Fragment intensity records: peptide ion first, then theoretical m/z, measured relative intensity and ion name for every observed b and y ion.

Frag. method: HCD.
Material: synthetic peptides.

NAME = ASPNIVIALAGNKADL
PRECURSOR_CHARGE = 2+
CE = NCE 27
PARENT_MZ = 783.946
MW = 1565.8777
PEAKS
mz=704.912 intensity=999 label=y14++
mz=617.325 intensity=826 label=y6
mz=872.484 intensity=816 label=y9
mz=688.362 intensity=795 label=y7
mz=985.568 intensity=795 label=y10
mz=483.256 intensity=754 label=b5
mz=1084.636 intensity=714 label=y11
mz=582.325 intensity=550 label=b6
mz=801.446 intensity=479 label=y8
mz=247.129 intensity=296 label=y2
mz=370.172 intensity=296 label=b4
mz=695.409 intensity=275 label=b7
mz=766.446 intensity=245 label=b8
mz=446.261 intensity=194 label=y4
mz=560.304 intensity=153 label=y5
mz=879.530 intensity=153 label=b9
mz=159.076 intensity=122 label=b2
mz=1197.720 intensity=112 label=y12
mz=132.102 intensity=92 label=y1
mz=950.567 intensity=92 label=b10
mz=718.399 intensity=82 label=b15++
mz=748.428 intensity=82 label=y15++
mz=1408.816 intensity=71 label=y14
mz=1320.763 intensity=61 label=b14
mz=318.166 intensity=51 label=y3
mz=1311.763 intensity=51 label=y13
mz=625.367 intensity=31 label=b13++
mz=1435.790 intensity=31 label=b15
mz=256.129 intensity=20 label=b3
mz=660.885 intensity=20 label=b14++
$$$$

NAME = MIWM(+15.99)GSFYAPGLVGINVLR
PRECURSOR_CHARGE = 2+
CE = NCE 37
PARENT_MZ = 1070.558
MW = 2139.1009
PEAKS
mz=1037.647 intensity=999 label=y10
mz=1108.684 intensity=370 label=y11
mz=1271.747 intensity=360 label=y12
mz=1562.869 intensity=250 label=y15
mz=1418.815 intensity=190 label=y13
mz=671.420 intensity=140 label=y6
mz=175.119 intensity=130 label=y1
mz=431.211 intensity=100 label=b3
mz=501.314 intensity=80 label=y4
mz=770.488 intensity=80 label=y7
mz=245.132 intensity=70 label=b2
mz=1505.848 intensity=70 label=y14
mz=940.594 intensity=50 label=y9
mz=288.203 intensity=30 label=y2
mz=883.572 intensity=30 label=y8
mz=578.247 intensity=20 label=b4
mz=614.398 intensity=20 label=y5
$$$$

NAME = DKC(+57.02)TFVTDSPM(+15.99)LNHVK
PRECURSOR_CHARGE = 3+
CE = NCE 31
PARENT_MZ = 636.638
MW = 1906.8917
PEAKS
mz=427.731 intensity=999 label=y7++
mz=854.455 intensity=619 label=y7
mz=471.247 intensity=350 label=y8++
mz=652.276 intensity=340 label=b5
mz=751.344 intensity=320 label=b6
mz=941.487 intensity=240 label=y8
mz=1157.562 intensity=240 label=y10
mz=147.113 intensity=230 label=y1
mz=610.367 intensity=230 label=y5
mz=1056.514 intensity=220 label=y9
mz=967.419 intensity=200 label=b8
mz=757.403 intensity=190 label=y6
mz=404.160 intensity=160 label=b3
mz=497.283 intensity=160 label=y4
mz=244.129 intensity=150 label=b2
mz=383.240 intensity=140 label=y3
mz=579.285 intensity=120 label=y10++
mz=505.208 intensity=110 label=b4
mz=832.892 intensity=110 label=y14++
mz=246.181 intensity=100 label=y2
mz=852.392 intensity=90 label=b7
mz=426.700 intensity=50 label=b7++
mz=484.213 intensity=50 label=b8++
mz=527.729 intensity=50 label=b9++
mz=752.877 intensity=50 label=y13++
mz=1054.451 intensity=50 label=b9
mz=326.642 intensity=40 label=b5++
mz=376.176 intensity=40 label=b6++
mz=628.819 intensity=40 label=y11++
mz=528.761 intensity=30 label=y9++
$$$$

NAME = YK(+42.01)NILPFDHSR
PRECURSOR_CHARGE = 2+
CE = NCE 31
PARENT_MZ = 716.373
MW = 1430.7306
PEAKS
mz=758.358 intensity=999 label=y6
mz=1098.569 intensity=559 label=y9
mz=871.442 intensity=460 label=y7
mz=334.176 intensity=360 label=b2
mz=448.219 intensity=360 label=b3
mz=399.210 intensity=240 label=y3
mz=561.303 intensity=190 label=b4
mz=984.526 intensity=170 label=y8
mz=634.841 intensity=40 label=y10++
mz=175.119 intensity=30 label=y1
mz=262.151 intensity=30 label=y2
mz=514.237 intensity=30 label=y4
mz=661.305 intensity=30 label=y5
mz=674.387 intensity=30 label=b5
$$$$

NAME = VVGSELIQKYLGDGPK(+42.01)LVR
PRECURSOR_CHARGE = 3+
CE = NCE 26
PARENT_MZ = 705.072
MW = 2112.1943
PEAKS
mz=958.036 intensity=999 label=y17++
mz=883.500 intensity=300 label=y8
mz=199.144 intensity=210 label=b2
mz=711.451 intensity=170 label=y6
mz=1007.570 intensity=120 label=y18++
mz=764.946 intensity=110 label=y13++
mz=821.488 intensity=110 label=y14++
mz=996.584 intensity=90 label=y9
mz=826.467 intensity=80 label=b8
mz=708.404 intensity=70 label=y12++
mz=886.009 intensity=70 label=y15++
mz=929.525 intensity=70 label=y16++
mz=1159.647 intensity=70 label=y10
mz=644.369 intensity=60 label=b12++
mz=654.430 intensity=60 label=y5
mz=356.229 intensity=50 label=y6++
mz=175.119 intensity=40 label=y1
mz=327.719 intensity=40 label=y5++
mz=477.785 intensity=40 label=b9++
mz=954.562 intensity=40 label=b9
mz=1117.625 intensity=40 label=b10
mz=256.166 intensity=30 label=b3
mz=585.324 intensity=30 label=b6
mz=698.408 intensity=30 label=b7
mz=1287.731 intensity=30 label=b12
mz=274.187 intensity=20 label=y2
mz=387.271 intensity=20 label=y3
mz=498.795 intensity=20 label=y9++
mz=559.316 intensity=20 label=b10++
mz=1230.709 intensity=20 label=b11
mz=1415.801 intensity=20 label=y12
mz=343.198 intensity=10 label=b4
mz=442.253 intensity=10 label=y8++
mz=472.240 intensity=10 label=b5
mz=920.514 intensity=10 label=b17++
$$$$

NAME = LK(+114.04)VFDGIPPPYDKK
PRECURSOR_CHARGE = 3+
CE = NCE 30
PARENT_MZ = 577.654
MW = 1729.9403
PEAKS
mz=422.732 intensity=999 label=y7++
mz=844.456 intensity=689 label=y7
mz=774.414 intensity=519 label=b6
mz=747.404 intensity=460 label=y6
mz=887.499 intensity=370 label=b7
mz=374.205 intensity=250 label=y6++
mz=650.351 intensity=210 label=y5
mz=275.208 intensity=170 label=y2
mz=147.113 intensity=60 label=y1
mz=325.679 intensity=40 label=y5++
mz=717.393 intensity=40 label=b5
mz=356.229 intensity=30 label=b2
mz=455.298 intensity=30 label=b3
mz=387.711 intensity=20 label=b6++
mz=553.298 intensity=20 label=y4
$$$$

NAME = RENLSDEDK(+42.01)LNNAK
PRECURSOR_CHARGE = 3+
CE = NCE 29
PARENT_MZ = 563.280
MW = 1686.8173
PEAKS
mz=559.320 intensity=999 label=y5
mz=446.236 intensity=759 label=y4
mz=715.337 intensity=679 label=b6
mz=513.278 intensity=559 label=b4
mz=400.194 intensity=480 label=b3
mz=729.425 intensity=390 label=y6
mz=600.310 intensity=350 label=b5
mz=844.452 intensity=330 label=y7
mz=959.406 intensity=290 label=b8
mz=332.193 intensity=180 label=y3
mz=1129.512 intensity=170 label=b9
mz=218.150 intensity=150 label=y2
mz=365.216 intensity=150 label=y6++
mz=147.113 intensity=130 label=y1
mz=1088.522 intensity=100 label=y9
mz=973.495 intensity=90 label=y8
mz=565.260 intensity=70 label=b9++
mz=422.730 intensity=60 label=y7++
mz=300.659 intensity=40 label=b5++
mz=257.143 intensity=30 label=b4++
mz=771.363 intensity=30 label=b13++
mz=1175.554 intensity=30 label=y10
mz=280.164 intensity=10 label=y5++
$$$$

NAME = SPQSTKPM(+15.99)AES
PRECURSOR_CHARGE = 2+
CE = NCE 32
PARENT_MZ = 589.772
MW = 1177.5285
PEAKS
mz=866.392 intensity=999 label=y8
mz=185.092 intensity=490 label=b2
mz=550.218 intensity=470 label=y5
mz=546.255 intensity=460 label=y10++
mz=994.451 intensity=330 label=y9
mz=537.250 intensity=320 label=b10++
mz=779.360 intensity=260 label=y7
mz=313.151 intensity=200 label=b3
mz=678.313 intensity=200 label=y6
mz=400.183 intensity=150 label=b4
$$$$

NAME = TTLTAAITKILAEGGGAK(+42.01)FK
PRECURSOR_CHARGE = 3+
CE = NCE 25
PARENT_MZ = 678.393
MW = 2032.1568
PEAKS
mz=859.496 intensity=999 label=y17++
mz=773.440 intensity=909 label=b8
mz=672.393 intensity=759 label=b7
mz=916.038 intensity=759 label=y18++
mz=808.972 intensity=729 label=y16++
mz=706.388 intensity=599 label=y7
mz=737.935 intensity=529 label=y14++
mz=906.468 intensity=529 label=y9
mz=835.431 intensity=340 label=y8
mz=681.393 intensity=330 label=y13++
mz=1014.619 intensity=320 label=b10
mz=203.103 intensity=220 label=b2
mz=649.367 intensity=210 label=y6
mz=451.271 intensity=170 label=b9++
mz=630.869 intensity=120 label=y12++
mz=1019.552 intensity=120 label=y10
mz=507.813 intensity=110 label=b10++
mz=559.309 intensity=110 label=b6
mz=1127.703 intensity=110 label=b11
mz=464.287 intensity=70 label=y3
mz=147.113 intensity=60 label=y1
mz=564.355 intensity=60 label=b11++
mz=592.345 intensity=60 label=y5
mz=1198.741 intensity=60 label=b12
mz=294.181 intensity=50 label=y2
mz=417.234 intensity=50 label=b4
mz=453.738 intensity=50 label=y9++
mz=488.271 intensity=40 label=b5
mz=510.280 intensity=40 label=y10++
mz=599.874 intensity=40 label=b12++
mz=535.324 intensity=30 label=y4
$$$$

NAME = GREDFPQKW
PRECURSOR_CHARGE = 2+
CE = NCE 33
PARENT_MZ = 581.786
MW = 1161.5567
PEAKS
mz=830.379 intensity=999 label=b7
mz=605.268 intensity=989 label=b5
mz=458.199 intensity=549 label=b4
mz=333.192 intensity=260 label=y2
mz=958.474 intensity=140 label=b8
mz=351.664 intensity=120 label=b6++
mz=205.097 intensity=80 label=y1
mz=702.321 intensity=70 label=b6
mz=558.303 intensity=60 label=y4
mz=705.372 intensity=50 label=y5
mz=303.138 intensity=30 label=b5++
mz=214.130 intensity=20 label=b2
mz=343.172 intensity=20 label=b3
mz=415.693 intensity=20 label=b7++
mz=479.741 intensity=20 label=b8++
mz=461.251 intensity=10 label=y3
$$$$

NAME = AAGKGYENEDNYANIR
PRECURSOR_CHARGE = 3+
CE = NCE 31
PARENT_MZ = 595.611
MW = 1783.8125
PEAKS
mz=473.283 intensity=999 label=y4
mz=636.346 intensity=500 label=y5
mz=750.389 intensity=490 label=y6
mz=402.246 intensity=390 label=y3
mz=865.416 intensity=390 label=y7
mz=143.081 intensity=200 label=b2
mz=677.325 intensity=180 label=b7
mz=791.368 intensity=160 label=b8
mz=175.119 intensity=150 label=y1
mz=548.283 intensity=100 label=b6
mz=821.876 intensity=100 label=y14++
mz=288.203 intensity=90 label=y2
mz=1149.481 intensity=90 label=b11
mz=385.219 intensity=80 label=b5
mz=1035.438 intensity=80 label=b10
mz=920.411 intensity=50 label=b9
mz=994.459 intensity=50 label=y8
mz=318.677 intensity=40 label=y5++
mz=328.198 intensity=30 label=b4
mz=396.188 intensity=30 label=b8++
mz=460.709 intensity=30 label=b9++
mz=656.776 intensity=30 label=b12++
mz=857.395 intensity=30 label=y15++
mz=1108.502 intensity=30 label=y9
mz=518.223 intensity=20 label=b10++
mz=575.244 intensity=20 label=b11++
mz=793.366 intensity=20 label=y13++
$$$$

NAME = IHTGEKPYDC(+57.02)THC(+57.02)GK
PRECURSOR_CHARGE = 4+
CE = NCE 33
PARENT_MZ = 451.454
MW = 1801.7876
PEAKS
mz=251.150 intensity=999 label=b2
mz=569.226 intensity=999 label=y9++
mz=364.165 intensity=619 label=y3
mz=379.820 intensity=579 label=y9+++
mz=520.700 intensity=430 label=y8++
mz=877.329 intensity=380 label=y7
mz=501.224 intensity=370 label=y4
mz=518.222 intensity=270 label=y13+++
mz=762.302 intensity=250 label=y6
mz=1040.392 intensity=230 label=y8
mz=381.655 intensity=220 label=y6++
mz=602.271 intensity=210 label=y5
mz=1137.445 intensity=200 label=y9
mz=204.134 intensity=190 label=y2
mz=439.168 intensity=170 label=y7++
mz=633.274 intensity=140 label=y10++
mz=563.908 intensity=130 label=y14+++
mz=726.306 intensity=130 label=y12++
mz=352.198 intensity=110 label=b3
mz=538.262 intensity=110 label=b5
mz=147.113 intensity=100 label=y1
mz=251.116 intensity=90 label=y4++
mz=484.540 intensity=90 label=y12+++
mz=301.639 intensity=50 label=y5++
mz=776.830 intensity=50 label=y13++
mz=409.219 intensity=30 label=b4
mz=422.518 intensity=30 label=y10+++
mz=552.901 intensity=30 label=b14+++
mz=666.357 intensity=30 label=b6
mz=697.795 intensity=30 label=y11++
$$$$